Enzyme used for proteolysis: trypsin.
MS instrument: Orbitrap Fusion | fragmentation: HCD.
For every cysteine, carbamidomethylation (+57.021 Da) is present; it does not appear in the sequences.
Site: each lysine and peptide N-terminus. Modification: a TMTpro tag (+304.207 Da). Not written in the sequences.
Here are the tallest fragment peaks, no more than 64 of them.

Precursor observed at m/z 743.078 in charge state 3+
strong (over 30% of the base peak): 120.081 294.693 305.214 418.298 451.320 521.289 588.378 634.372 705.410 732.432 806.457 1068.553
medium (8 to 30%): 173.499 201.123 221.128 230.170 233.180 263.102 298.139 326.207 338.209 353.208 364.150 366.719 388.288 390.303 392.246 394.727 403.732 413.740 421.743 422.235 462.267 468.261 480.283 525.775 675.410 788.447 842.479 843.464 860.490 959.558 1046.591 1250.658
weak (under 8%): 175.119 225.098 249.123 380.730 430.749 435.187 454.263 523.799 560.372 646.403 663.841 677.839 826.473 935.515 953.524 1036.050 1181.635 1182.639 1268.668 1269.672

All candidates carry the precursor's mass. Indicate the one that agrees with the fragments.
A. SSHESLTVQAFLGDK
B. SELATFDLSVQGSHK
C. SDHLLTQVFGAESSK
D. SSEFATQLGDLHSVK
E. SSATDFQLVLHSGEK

SELATFDLSVQGSHK (B). Matched b and y ions: 3 for A, 22 for B, 2 for C, 2 for D and 2 for E.

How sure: firm
Ions assigned:
- y1 +K, 451.320
- y2 +H, 588.378
- y2²⁺, 294.693
- y3 +S, 675.410
- y3²⁺, 338.209
- y4 +G, 732.432
- y4²⁺, 366.719
- y5 +Q, 860.490
- y5²⁺, 430.749
- y6 +V, 959.558
- y6²⁺, 480.283
- y7 +S, 1046.591
- y7²⁺, 523.799
- b1 +S, 392.246
- b2 +E, 521.289
- b3 +L, 634.372
- b4 +A, 705.410
- b5 +T, 806.457
- b6 +F, 953.524
- b7 +D, 1068.553
- b8 +L, 1181.635
- b9 +S, 1268.668
- y5-H2O, 842.479
- y5-NH3, 843.464
- y5-H2O²⁺, 421.743
- y5-NH3²⁺, 422.235
- b5-H2O, 788.447
- b6-H2O, 935.515
- b9-H2O, 1250.658
- LS internal, 201.123
- TF-CO internal, 221.128
- SH internal, 225.098
- TF internal, 249.123
- FD internal, 263.102
- TFD internal, 364.150
- ATFD internal, 435.187
- F immonium, 120.081
- cleaved tag, 305.214
- b8 isotope, 1182.639
- b9 isotope, 1269.672